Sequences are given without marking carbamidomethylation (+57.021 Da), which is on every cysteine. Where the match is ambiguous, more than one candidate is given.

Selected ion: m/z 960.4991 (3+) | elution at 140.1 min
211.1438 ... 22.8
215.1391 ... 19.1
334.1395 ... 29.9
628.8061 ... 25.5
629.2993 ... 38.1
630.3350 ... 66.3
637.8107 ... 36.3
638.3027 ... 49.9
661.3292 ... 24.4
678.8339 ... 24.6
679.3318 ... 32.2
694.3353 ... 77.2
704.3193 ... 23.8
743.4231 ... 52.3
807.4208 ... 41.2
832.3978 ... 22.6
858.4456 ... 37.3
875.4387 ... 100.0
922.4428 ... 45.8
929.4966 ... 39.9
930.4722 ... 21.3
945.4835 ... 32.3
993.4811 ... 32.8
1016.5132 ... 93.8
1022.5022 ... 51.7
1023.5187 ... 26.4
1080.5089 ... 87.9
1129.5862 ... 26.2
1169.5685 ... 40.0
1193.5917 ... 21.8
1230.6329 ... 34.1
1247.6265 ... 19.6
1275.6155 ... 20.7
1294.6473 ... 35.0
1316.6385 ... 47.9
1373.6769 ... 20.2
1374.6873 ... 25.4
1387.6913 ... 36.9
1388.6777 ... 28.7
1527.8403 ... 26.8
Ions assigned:
y(10)-CH4SO	1016.51
y(10)	1080.51
y(6)	694.34
y(6)-CH4SO	630.34
y(7)-CH4SO	743.42
y(8)	922.44
y(7)	807.42
b(12)-NH3^2	629.30
y(8)-CH4SO	858.45
b(12)^2	637.81
y(12)	1294.65
y(9)	993.48
b(9)	945.48
b(13)-NH3^2+i	679.33
b(12)-H2O^2	628.81
b(13)+i	1374.69
b(13)-NH3^2	678.83
b(6)	661.33
b(8)	832.40
y(11)	1193.59
b(13)	1373.68
Sequence: KFNEAAGNLNNTVVLTISADLPFAM[Oxidation]GR
Confidence: 90%
PTMs: oxidation on M25
Chemical formula: C126H203N35O40S
Calculated monoisotopic mass: 2878.4647 Da
Matched intensity: 57%
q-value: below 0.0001
Species: Cupriavidus metallidurans

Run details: The biological source of the sample is Cupriavidus metallidurans CH34. The sample: medium: Tris-buffered mineral salt medium with sodium gluconate. Proteins were proteolysed with trypsin. Spectra from Orbitrap Exploris 480, fragmentation method HCD.